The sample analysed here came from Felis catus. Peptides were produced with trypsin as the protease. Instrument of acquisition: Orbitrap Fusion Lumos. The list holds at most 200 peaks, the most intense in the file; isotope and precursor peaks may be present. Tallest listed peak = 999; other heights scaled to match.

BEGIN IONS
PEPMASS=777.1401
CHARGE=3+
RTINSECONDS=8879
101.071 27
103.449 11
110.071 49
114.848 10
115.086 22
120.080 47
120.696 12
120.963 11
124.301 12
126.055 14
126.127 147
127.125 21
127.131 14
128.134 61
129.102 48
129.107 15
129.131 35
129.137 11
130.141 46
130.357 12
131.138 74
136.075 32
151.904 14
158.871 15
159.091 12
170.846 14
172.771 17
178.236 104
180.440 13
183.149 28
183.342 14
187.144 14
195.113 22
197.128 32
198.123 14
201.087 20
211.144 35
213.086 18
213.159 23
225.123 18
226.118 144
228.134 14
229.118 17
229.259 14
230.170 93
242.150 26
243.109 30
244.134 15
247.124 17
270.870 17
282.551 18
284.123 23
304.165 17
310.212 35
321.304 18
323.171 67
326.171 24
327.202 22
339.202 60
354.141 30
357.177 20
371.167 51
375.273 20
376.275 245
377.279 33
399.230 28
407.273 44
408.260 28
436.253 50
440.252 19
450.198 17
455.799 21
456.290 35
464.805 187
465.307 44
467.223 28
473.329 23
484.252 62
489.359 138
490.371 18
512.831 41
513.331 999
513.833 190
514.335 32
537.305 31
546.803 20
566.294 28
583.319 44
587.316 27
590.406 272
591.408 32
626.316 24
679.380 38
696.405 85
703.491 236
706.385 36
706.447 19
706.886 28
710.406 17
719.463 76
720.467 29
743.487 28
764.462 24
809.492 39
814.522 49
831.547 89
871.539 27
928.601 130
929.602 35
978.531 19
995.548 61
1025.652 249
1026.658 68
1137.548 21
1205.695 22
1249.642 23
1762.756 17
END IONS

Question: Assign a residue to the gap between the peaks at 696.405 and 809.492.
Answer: Difference 113.087, in line with leucine or isoleucine (L/I) (residue mass 113.084).

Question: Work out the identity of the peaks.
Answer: 376.275 -> y1 +K(+229.16) | 489.359 -> y2 +I | 590.406 -> y3 +T | 703.491 -> y4 +L | 831.547 -> y5 +Q | 928.601 -> y6 +P | 464.805 -> y6^2 | 1025.652 -> y7 +P | 513.331 -> y7^2 | 213.159 -> b2 +LV | 327.202 -> b3 +N | 583.319 -> b5 +QQ | 696.405 -> b6 +L | 809.492 -> b7 +L | 995.548 -> b9 +AD | 1205.695 -> b11 +PL | 814.522 -> y5-17 | 407.273 -> y5-18^2 | 455.799 -> y6-18^2 | 456.290 -> y6-17^2 | 566.294 -> b5-17 | 679.380 -> b6-17 | 978.531 -> b9-17 | 183.149 -> int PL-28 | 195.113 -> int PP | 197.128 -> int VP | 198.123 -> int PQ-28 | 211.144 -> int PL | 213.086 -> int DP | 226.118 -> int PQ | 242.150 -> int QL | 243.109 -> int NQ | 284.123 -> int ADP | 310.212 -> int PLV | 323.171 -> int PPQ | 326.171 -> int DPL | 339.202 -> int PQL | 371.167 -> int NQQ | 436.253 -> int PPQL | 440.252 -> int PQLT | 484.252 -> int NQQL | 537.305 -> int PPQLT | 101.071 -> imm. Q | 230.170 -> tag ion | 126.127 -> tag reporter | 127.125 -> tag reporter | 127.131 -> tag reporter | 128.134 -> tag reporter | 129.131 -> tag reporter | 129.137 -> tag reporter | 130.141 -> tag reporter | 131.138 -> tag reporter | 377.279 -> y1+i | 465.307 -> y6^2+i | 513.833 -> y7^2+i | 514.335 -> y7^2+2i | 591.408 -> y3+i | 929.602 -> y6+i | 1026.658 -> y7+i

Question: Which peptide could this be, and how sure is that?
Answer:
#1 LVNQQLLADPLVPPQLTIK(+229.16) (0.99)

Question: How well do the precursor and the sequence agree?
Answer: theoretical_mz=777.1401; error=0.0 ppm.

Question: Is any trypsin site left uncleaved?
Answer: No, none.